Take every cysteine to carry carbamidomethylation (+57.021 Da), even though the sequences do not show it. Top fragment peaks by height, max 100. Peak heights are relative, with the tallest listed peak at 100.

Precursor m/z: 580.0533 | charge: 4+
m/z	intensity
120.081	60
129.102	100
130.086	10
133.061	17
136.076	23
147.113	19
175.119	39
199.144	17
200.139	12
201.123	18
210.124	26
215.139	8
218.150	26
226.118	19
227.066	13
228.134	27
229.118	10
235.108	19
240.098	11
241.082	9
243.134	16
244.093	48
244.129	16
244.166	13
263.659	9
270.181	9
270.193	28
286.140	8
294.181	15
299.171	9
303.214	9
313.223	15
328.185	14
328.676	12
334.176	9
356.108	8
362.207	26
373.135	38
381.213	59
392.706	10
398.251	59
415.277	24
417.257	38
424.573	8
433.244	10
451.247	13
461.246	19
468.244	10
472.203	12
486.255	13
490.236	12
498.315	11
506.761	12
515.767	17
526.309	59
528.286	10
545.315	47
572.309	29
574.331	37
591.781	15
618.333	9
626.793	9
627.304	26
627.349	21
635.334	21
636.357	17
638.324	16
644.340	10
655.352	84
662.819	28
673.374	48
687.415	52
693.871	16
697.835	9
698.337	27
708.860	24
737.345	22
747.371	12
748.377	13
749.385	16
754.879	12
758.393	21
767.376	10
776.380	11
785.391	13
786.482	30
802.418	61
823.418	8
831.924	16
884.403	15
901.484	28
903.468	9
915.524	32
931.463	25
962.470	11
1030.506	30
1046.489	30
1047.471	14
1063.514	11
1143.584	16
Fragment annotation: 175.12 = y1 | 303.21 = y2 | 417.26 = y3 | 545.32 = y4 | 673.37 = y5 | 901.48 = y7 | 451.25 = y7^2+ | 515.77 = y8^2+ | 572.31 = y9^2+ | 636.36 = y10^2+ | 424.57 = y10^3+ | 693.87 = y11^2+ | 831.92 = y13^2+ | 270.19 = b2 | 398.25 = b3 | 526.31 = b4 | 263.66 = b4^2+ | 655.35 = b5 | 802.42 = b6 | 931.46 = b7 | 1046.49 = b8 | 644.34 = b10^2+ | 708.86 = b11^2+ | 758.39 = b12^2+ | 528.29 = y4-17 | 328.68 = y5-17^2+ | 506.76 = y8-18^2+ | 627.35 = y10-18^2+ | 823.42 = y13-17^2+ | 638.32 = b5-17 | 785.39 = b6-17 | 392.71 = b6-18^2+ | 635.33 = b10-18^2+ | 749.39 = b12-18^2+ | 498.32 = a4 | 903.47 = a7 | 201.12 = int EV-28 | 215.14 = int LE-28 | 229.12 = int EV | 243.13 = int LE | 244.13 = int DK | 486.26 = int EDKL | 120.08 = Imm-F
Peptide candidates:
* RLQQEFEDKLEVEQQNKR (prob. 0.99)
Elemental formula: C98H161N31O34 | Calculated mass: 2316.1822 Da | Mass error: +0.8 ppm | Intensity explained: 47% | Precursor neutral mass: 2316.184 Da | Order not shown by the fragments: R1-L2

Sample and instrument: The sample was prepared from Homo sapiens. Sample details: clinical group: histologically normal; time: fetal; material: liver; extract: basic reversed-phase peptide fractionation; method: basic reversed-phase fractionation, LTQ Orbitrap Elite; fraction: 17. Digestion: trypsin. MS/MS fragmentation: HCD.